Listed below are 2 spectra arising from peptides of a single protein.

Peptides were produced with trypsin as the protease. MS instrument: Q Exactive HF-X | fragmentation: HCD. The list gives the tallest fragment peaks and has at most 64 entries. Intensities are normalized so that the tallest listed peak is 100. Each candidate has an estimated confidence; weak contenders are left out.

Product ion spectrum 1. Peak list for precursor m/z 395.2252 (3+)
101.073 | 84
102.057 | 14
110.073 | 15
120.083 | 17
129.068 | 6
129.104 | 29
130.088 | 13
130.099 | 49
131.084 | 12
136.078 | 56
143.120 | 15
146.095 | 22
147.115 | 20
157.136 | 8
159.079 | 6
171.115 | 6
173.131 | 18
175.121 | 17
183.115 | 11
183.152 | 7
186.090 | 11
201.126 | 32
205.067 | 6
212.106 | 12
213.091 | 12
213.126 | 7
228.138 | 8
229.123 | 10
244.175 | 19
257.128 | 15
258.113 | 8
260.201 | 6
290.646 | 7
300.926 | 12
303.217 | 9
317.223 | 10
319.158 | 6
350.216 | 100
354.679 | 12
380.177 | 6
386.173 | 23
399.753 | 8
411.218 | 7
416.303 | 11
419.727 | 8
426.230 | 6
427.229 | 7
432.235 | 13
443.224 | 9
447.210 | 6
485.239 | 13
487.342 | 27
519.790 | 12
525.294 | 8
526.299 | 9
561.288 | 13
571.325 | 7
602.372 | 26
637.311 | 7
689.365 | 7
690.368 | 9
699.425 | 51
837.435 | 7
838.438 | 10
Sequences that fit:
#1 [Carbamidomethyl]-AQEVPDAIRK (90%)
Marked peaks: 147.115 [y1 +K], 303.217 [y2 +R], 416.303 [y3 +I], 487.342 [y4 +A], 244.175 [y4 2+], 602.372 [y5 +D], 699.425 [y6 +P], 350.216 [y6 2+], 399.753 [y7 2+ +V], 129.068 [b1 +[Carbamidomethyl]-A], 257.128 [b2 +Q], 386.173 [b3 +E], 485.239 [b4 +V], 129.104 [y1-H2O], 130.088 [y1-NH3], 519.790 [y9-NH3 2+], 101.073 [a1], 201.126 [EV-CO internal], 213.091 [PD internal], 229.123 [EV internal], 258.113 [QE internal], 102.057 [immonium E]

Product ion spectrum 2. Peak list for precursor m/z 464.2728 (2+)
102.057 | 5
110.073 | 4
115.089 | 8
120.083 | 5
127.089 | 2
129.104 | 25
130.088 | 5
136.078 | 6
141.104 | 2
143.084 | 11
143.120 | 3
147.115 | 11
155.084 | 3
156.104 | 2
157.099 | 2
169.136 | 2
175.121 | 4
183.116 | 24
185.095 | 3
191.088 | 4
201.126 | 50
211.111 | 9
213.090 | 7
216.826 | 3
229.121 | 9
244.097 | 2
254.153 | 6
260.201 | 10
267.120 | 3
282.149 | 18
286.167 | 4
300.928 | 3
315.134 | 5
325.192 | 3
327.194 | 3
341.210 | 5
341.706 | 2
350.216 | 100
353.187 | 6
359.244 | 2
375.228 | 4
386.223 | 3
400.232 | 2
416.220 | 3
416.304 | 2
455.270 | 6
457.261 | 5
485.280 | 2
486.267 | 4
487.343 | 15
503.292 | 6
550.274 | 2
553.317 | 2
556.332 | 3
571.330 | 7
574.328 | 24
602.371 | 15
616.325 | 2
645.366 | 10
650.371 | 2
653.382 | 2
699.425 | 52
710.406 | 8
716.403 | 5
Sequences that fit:
#1 EVPDAIRK (99%)
Marked peaks: 147.115 [y1 +K], 416.304 [y3 +IR], 487.343 [y4 +A], 602.371 [y5 +D], 699.425 [y6 +P], 350.216 [y6 2+], 229.121 [b2 +EV], 129.104 [y1-H2O], 130.088 [y1-NH3], 341.210 [y6-H2O 2+], 341.706 [y6-NH3 2+], 211.111 [b2-H2O], 102.057 [a1], 201.126 [a2], 455.270 [p-H2O 2+], 185.095 [PD-CO internal], 213.090 [PD internal], 553.317 [PDAIR internal]

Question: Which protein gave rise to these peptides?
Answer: Small ribosomal subunit protein uS5 (rpsE, A0A1D2L5F4, Brochothrix thermosphacta).

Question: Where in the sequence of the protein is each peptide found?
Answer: AQEVPDAIRK (54-63), EVPDAIRK (56-63).

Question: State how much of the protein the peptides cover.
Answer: Coverage = 10/167 residues = 6%.